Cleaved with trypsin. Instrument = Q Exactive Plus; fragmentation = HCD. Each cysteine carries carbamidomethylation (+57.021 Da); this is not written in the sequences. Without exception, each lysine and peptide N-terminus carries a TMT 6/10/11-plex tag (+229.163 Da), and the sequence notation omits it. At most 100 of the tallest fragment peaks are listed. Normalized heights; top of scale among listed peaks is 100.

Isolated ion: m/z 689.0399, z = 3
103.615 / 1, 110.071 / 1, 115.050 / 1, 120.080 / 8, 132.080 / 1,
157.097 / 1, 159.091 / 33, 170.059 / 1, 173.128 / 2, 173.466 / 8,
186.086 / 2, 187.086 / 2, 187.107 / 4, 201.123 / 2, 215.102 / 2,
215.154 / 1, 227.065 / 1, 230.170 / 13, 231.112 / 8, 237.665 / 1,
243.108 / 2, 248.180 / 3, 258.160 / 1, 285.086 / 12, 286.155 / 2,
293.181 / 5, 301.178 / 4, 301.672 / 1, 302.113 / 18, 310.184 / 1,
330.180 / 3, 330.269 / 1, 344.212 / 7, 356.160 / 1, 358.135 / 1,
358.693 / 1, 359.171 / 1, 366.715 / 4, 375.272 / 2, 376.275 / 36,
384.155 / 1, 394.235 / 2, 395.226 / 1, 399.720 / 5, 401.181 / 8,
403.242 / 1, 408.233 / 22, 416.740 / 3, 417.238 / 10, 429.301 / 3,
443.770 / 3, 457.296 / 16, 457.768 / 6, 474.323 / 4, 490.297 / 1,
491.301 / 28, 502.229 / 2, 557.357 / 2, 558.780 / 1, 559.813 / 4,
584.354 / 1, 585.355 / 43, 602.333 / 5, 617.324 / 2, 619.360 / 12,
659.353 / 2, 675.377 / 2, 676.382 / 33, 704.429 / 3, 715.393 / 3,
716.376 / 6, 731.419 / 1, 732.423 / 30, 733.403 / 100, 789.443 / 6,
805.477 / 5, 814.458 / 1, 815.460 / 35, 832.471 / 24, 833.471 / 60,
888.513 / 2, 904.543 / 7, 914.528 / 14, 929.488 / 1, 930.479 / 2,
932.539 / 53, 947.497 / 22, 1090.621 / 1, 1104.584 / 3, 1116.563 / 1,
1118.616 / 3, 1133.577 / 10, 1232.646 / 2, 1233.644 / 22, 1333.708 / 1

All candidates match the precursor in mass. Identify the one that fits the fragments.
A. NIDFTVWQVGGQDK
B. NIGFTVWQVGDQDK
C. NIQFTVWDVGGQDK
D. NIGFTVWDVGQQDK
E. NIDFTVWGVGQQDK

Best fit: C

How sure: secure, 99%
Labelled peaks: 115.050 [int(GG)], 120.080 [immonium F], 157.097 [int(VG)], 159.091 [immonium W], 173.128 [int(TV-CO)], 186.086 [int(GQ)], 187.107 [int(DV-CO)], 201.123 [int(TV)], 215.102 [int(DV)], 230.170 [intact tag], 243.108 [int(GGQ)], 258.160 [int(VW-CO)], 286.155 [int(VW)], 301.178 [y3-H2O 2+], 301.672 [y3-NH3 2+], 302.113 [int(WD)], 310.184 [y3 2+], 330.180 [y4-NH3 2+], 344.212 [b1], 358.135 [int(GGQD)], 358.693 [y5-NH3 2+], 376.275 [y1], 401.181 [int(VWD)], 416.740 [y6 2+], 429.301 [a2], 457.296 [b2], 491.301 [y2], 502.229 [int(TVWD)], 557.357 [a3], 558.780 [y8-NH3 2+], 585.355 [b3], 602.333 [y3-NH3], 619.360 [y3], 659.353 [y4-NH3], 676.382 [y4], 704.429 [a4], 715.393 [b4-NH3], 716.376 [y5-NH3], 732.423 [b4], 733.403 [y5], 805.477 [a5], 814.458 [y6-H2O], 815.460 [b5-H2O], 832.471 [y6], 833.471 [b5], 904.543 [a6], 914.528 [b6-H2O], 929.488 [y7-H2O], 930.479 [y7-NH3], 932.539 [b6], 947.497 [y7], 1090.621 [a7], 1118.616 [b7], 1133.577 [y8], 1232.646 [y9], 1233.644 [b8]